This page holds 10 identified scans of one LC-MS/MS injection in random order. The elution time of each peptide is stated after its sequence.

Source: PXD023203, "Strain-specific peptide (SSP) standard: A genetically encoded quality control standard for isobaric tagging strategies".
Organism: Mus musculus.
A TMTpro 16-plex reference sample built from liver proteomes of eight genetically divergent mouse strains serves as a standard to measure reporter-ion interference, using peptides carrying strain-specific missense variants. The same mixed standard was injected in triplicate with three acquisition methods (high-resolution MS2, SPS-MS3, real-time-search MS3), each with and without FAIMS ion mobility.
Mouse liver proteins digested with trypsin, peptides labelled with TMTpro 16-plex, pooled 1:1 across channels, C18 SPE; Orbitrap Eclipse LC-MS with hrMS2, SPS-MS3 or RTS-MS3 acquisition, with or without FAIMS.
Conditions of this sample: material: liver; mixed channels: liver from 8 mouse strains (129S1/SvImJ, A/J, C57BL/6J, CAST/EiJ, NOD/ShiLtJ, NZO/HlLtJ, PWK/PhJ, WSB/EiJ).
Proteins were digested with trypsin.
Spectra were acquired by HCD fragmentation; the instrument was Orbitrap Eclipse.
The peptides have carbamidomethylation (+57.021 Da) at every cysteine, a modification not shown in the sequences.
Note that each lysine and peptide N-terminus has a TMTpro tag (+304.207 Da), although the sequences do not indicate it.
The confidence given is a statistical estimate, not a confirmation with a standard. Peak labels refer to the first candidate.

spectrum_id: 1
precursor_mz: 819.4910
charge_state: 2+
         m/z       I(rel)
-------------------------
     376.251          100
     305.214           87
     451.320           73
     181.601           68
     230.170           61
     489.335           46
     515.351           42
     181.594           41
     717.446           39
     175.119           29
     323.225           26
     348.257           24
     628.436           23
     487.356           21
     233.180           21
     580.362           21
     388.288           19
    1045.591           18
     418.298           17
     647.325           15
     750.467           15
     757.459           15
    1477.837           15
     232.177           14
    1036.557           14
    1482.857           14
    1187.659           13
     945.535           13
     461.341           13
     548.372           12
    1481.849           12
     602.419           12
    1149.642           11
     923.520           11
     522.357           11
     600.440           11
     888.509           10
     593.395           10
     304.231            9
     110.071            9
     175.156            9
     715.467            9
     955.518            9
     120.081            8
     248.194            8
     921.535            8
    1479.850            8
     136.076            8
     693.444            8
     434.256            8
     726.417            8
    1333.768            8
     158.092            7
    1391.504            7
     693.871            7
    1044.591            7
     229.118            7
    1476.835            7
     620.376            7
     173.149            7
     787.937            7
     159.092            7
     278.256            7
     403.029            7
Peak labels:
376.25 b1
305.21 tag ion
451.32 y1
489.34 b2
717.45 b4
348.26 a1
580.36 y2
750.47 y4
1036.56 y7
1187.66 b9
945.54 b7
461.34 a2
602.42 b3
1149.64 y8
888.51 b6
921.54 y6
693.44 y3
Assignment: AILDGNGLEK
How sure: near certain, 99%
Eluted at 80.1 min

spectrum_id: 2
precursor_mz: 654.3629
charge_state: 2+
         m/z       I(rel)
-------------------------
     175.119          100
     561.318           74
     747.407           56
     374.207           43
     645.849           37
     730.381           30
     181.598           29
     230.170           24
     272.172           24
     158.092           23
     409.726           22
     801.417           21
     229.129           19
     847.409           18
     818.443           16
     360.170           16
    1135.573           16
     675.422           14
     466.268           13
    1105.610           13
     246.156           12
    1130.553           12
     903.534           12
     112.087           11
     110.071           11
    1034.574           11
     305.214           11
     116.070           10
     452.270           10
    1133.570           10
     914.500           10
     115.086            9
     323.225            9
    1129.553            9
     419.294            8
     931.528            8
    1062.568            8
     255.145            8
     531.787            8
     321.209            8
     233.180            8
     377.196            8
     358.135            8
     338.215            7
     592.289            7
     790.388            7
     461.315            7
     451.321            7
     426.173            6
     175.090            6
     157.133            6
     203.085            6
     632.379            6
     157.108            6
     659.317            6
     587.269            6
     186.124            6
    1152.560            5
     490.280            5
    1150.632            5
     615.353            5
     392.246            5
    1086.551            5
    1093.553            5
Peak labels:
175.12 y1
561.32 y5
747.41 b4
374.21 b4++
645.85 prec-NH3++
730.38 b4-NH3
158.09 y1-NH3
409.73 b5++
801.42 b5-NH3
229.13 y2-NH3
847.41 y8
818.44 b5
360.17 y3-NH3
466.27 b6++
246.16 y2
903.53 a6
112.09 imm. R-NH3
1034.57 a7
305.21 tag ion
914.50 b6-NH3
931.53 b6
1062.57 b7
531.79 b7++
377.20 y3
358.14 int GNDA
790.39 y7
461.32 b1
175.09 int MA-CO
203.09 int MA
632.38 b3
157.11 y1-H2O
659.32 y6-NH3
490.28 y4
615.35 b3-NH3
Assignment: RGNDAIMAR
How sure: near certain, 99%
Eluted at 9.5 min

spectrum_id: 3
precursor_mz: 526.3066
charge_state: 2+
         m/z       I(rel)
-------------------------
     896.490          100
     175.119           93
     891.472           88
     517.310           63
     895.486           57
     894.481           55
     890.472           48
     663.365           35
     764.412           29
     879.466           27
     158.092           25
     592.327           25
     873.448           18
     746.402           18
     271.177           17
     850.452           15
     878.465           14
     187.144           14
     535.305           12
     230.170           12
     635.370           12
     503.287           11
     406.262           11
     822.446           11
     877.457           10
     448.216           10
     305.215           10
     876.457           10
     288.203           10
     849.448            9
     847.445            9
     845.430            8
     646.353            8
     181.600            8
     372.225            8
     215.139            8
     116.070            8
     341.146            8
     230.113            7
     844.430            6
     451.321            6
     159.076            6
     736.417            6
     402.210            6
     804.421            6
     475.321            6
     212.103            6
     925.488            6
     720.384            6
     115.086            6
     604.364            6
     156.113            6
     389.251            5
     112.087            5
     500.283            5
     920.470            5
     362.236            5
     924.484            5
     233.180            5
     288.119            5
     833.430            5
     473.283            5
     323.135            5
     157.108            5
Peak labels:
175.12 y1
517.31 y5
663.37 b4
764.41 b5
158.09 y1-NH3
592.33 b3
746.40 b5-H2O
271.18 y2-NH3
535.31 b2
635.37 a4
406.26 b1
305.22 tag ion
288.20 y2
646.35 y6
372.23 y3-NH3
230.11 int GAT
736.42 a5
212.10 int GAT-H2O
389.25 y3
112.09 imm. R-NH3
500.28 y5-NH3
157.11 y1-H2O
Assignment: TEGATLR
How sure: near certain, 99%
Eluted at 11.0 min

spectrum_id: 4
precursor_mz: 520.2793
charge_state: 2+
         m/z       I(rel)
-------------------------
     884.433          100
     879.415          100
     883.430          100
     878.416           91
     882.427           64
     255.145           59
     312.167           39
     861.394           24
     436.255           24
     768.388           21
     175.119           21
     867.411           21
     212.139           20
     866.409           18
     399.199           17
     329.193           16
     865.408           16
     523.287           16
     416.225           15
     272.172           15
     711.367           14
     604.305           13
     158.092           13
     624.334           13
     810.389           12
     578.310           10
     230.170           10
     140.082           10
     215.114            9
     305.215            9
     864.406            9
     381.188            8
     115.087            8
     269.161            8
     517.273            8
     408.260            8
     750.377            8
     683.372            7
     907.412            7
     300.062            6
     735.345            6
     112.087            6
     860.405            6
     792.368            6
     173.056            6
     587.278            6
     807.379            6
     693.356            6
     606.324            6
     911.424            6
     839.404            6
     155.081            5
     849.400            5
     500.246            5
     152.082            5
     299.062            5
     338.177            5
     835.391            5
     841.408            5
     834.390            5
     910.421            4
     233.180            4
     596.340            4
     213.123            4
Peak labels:
255.15 y2-NH3
312.17 y3-NH3
436.26 b1
768.39 b5
175.12 y1
399.20 y4-NH3
329.19 y3
523.29 b2
416.23 y4
272.17 y2
711.37 b4
604.31 y6
158.09 y1-NH3
624.33 b3
305.22 tag ion
517.27 y5
408.26 a1
750.38 b5-H2O
683.37 a4
112.09 imm. R-NH3
587.28 y6-NH3
693.36 b4-H2O
606.32 b3-H2O
500.25 y5-NH3
596.34 a3
Assignment: MSTSGPR
How sure: near certain, 99%
Eluted at 8.8 min

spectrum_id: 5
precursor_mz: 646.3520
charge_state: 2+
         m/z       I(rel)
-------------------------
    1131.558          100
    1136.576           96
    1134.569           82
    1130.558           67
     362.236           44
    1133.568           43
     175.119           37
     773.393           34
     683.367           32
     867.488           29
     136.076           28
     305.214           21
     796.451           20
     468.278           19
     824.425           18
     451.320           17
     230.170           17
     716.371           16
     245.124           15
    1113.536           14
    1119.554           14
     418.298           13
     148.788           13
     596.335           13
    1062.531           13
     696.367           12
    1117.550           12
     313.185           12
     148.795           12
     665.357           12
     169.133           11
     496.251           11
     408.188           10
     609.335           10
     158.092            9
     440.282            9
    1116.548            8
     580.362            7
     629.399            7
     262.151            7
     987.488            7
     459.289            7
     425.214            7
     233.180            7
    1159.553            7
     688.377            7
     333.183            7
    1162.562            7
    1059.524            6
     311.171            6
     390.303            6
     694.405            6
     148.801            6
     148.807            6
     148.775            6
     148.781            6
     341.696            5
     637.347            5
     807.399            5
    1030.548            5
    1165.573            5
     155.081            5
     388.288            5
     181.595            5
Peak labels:
175.12 y1
683.37 b3
867.49 b5
136.08 imm. Y
305.21 tag ion
796.45 b4
468.28 b1
824.43 y7
245.12 y2-NH3
596.34 b2
696.37 y6
665.36 b3-H2O
496.25 y4
408.19 y3-NH3
609.34 y5
158.09 y1-NH3
440.28 a1
262.15 y2
425.21 y3
637.35 prec-H2O++
807.40 y7-NH3
1030.55 b6
Assignment: YQSLAYSR
How sure: near certain, 99%
Eluted at 31.5 min

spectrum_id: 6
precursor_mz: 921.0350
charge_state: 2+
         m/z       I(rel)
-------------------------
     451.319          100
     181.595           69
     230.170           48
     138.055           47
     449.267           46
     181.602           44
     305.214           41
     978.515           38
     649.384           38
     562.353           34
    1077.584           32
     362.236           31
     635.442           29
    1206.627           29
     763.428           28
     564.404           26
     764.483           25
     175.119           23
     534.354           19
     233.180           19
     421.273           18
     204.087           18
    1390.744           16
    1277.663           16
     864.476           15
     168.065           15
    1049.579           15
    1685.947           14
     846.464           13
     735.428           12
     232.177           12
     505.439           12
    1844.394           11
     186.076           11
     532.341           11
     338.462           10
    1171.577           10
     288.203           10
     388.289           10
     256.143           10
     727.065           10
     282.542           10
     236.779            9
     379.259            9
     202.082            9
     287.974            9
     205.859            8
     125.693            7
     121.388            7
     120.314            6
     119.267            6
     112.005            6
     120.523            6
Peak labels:
451.32 y1
449.27 b2
305.21 tag ion
978.52 b7
649.38 b4
562.35 b3
1077.58 b8
362.24 b1
635.44 y3
1206.63 b9
763.43 b5
564.40 y2
764.48 y4
534.35 a3
421.27 a2
1390.74 b11
1277.66 b10
864.48 b6
846.46 b6-H2O
735.43 a5
202.08 int SN
Assignment: GSLSNTNVEALK
How sure: near certain, 99%
Eluted at 69.2 min

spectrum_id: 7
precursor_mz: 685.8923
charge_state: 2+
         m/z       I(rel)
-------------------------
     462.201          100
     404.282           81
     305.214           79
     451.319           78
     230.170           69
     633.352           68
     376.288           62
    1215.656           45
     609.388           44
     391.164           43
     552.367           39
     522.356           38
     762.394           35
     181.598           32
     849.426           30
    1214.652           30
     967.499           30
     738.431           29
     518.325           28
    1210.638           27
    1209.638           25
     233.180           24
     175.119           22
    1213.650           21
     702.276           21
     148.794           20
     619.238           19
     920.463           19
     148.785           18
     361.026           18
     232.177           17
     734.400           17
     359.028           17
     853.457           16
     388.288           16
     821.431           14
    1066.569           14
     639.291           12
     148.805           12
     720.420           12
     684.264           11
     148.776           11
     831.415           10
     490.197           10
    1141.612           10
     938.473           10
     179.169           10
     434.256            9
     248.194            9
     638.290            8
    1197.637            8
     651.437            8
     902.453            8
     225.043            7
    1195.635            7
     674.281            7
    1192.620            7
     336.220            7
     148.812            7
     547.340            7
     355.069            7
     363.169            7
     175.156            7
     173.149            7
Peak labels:
404.28 b1
305.21 tag ion
451.32 y1
633.35 b3
376.29 a1
609.39 y3
522.36 y2
762.39 b4
849.43 b5
967.50 y6
738.43 y4
518.33 b2
920.46 b6
734.40 a4
853.46 y5
821.43 a5
720.42 y4-H2O
831.42 b5-H2O
902.45 b6-H2O
Assignment: VNDESAK
How sure: near certain, 99%
Eluted at 15.9 min

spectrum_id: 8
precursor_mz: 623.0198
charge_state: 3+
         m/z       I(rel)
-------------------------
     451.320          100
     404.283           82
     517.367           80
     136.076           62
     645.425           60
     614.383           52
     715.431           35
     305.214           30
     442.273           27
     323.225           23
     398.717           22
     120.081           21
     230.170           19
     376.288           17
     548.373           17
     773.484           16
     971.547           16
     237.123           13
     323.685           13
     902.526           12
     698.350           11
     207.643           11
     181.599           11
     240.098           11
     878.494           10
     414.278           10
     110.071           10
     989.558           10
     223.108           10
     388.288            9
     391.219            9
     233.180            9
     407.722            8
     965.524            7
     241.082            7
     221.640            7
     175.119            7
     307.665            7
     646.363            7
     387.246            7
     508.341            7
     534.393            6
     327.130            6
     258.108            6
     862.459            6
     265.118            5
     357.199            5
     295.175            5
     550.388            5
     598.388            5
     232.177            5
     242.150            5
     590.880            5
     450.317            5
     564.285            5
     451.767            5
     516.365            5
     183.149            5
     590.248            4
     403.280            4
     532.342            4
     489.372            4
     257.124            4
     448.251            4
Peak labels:
451.32 y1
404.28 b1
517.37 b2
136.08 imm. Y
645.43 b3
614.38 y2
715.43 y3
305.21 tag ion
376.29 a1
773.48 b4
971.55 b6-H2O
237.12 int YT-CO
902.53 b5
240.10 int QE-H2O
878.49 y4
989.56 b6
965.52 y5
258.11 int QE
265.12 int YT
242.15 int IQ
489.37 a2
257.12 int QQ
Assignment: VIQQESYTYK
How sure: near certain, 99%
Eluted at 59.2 min

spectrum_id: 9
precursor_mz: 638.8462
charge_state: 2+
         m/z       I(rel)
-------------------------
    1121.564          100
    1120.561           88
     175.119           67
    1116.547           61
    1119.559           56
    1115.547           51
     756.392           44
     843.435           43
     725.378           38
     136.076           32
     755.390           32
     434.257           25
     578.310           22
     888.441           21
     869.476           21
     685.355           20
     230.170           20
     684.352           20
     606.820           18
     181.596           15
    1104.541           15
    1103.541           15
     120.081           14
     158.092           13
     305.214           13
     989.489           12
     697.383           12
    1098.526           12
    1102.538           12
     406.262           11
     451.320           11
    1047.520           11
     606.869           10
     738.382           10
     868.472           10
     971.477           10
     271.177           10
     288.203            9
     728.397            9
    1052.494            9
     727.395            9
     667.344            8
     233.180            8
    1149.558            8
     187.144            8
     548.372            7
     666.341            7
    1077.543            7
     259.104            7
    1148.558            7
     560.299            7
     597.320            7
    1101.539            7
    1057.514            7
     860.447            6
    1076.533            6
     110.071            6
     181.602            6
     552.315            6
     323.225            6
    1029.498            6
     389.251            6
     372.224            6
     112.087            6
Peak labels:
175.12 y1
843.44 y7
725.38 b4
136.08 imm. Y
434.26 b1
578.31 b3
888.44 b5
120.08 imm. F
158.09 y1-NH3
305.21 tag ion
989.49 b6
697.38 a4
406.26 a1
971.48 b6-H2O
271.18 y2-NH3
288.20 y2
560.30 b3-H2O
860.45 a5
552.32 y4
389.25 y3
372.22 y3-NH3
112.09 imm. R-NH3
Assignment: EGSFYTLR
How sure: near certain, 99%
Eluted at 51.0 min

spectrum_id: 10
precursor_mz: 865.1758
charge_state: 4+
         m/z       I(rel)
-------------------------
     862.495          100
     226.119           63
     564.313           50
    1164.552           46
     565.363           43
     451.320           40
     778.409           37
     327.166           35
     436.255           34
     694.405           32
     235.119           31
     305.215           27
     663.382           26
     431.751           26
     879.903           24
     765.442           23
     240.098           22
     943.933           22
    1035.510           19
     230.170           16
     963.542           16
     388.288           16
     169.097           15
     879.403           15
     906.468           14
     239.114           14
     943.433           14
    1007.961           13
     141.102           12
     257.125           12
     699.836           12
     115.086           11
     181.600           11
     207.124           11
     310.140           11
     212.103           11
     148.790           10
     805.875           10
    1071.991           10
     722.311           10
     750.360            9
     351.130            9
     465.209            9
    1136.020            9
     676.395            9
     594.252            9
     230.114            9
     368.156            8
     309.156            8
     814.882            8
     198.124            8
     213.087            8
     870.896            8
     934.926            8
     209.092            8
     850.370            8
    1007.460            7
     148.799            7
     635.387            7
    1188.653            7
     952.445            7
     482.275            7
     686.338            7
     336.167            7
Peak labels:
862.50 y5
226.12 int QP
564.31 b2
1164.55 b7
565.36 y2
451.32 y1
778.41 b4
327.17 int PQT
436.26 b1
694.41 y3
235.12 int PH
305.22 tag ion
663.38 b3
431.75 y5++
879.90 b12++ isotope
765.44 y4
943.93 b13++ isotope
1035.51 b6
963.54 y6
169.10 int PA
879.40 b12++
906.47 b5
239.11 int HT
943.43 b13++
1007.96 b14++ isotope
141.10 int PA-CO
257.13 int QQ
699.84 b9++
207.12 int PH-CO
212.10 int QT-H2O
805.88 b11-H2O++
722.31 int PHTEEQ
750.36 b10++
465.21 int EPHT
676.40 y3-H2O
594.25 int PHTEE
230.11 int QT
368.16 int HTE
309.16 int PQT-H2O
814.88 b11++
198.12 int QP-CO
870.90 b12-NH3++
934.93 b13-NH3++
1007.46 b14++
635.39 a3
1188.65 y8
482.28 y6++
336.17 int PHT
Assignment: MQVDQEEPHTEEQQQQPQTPAENK
How sure: near certain, 99%
Eluted at 38.7 min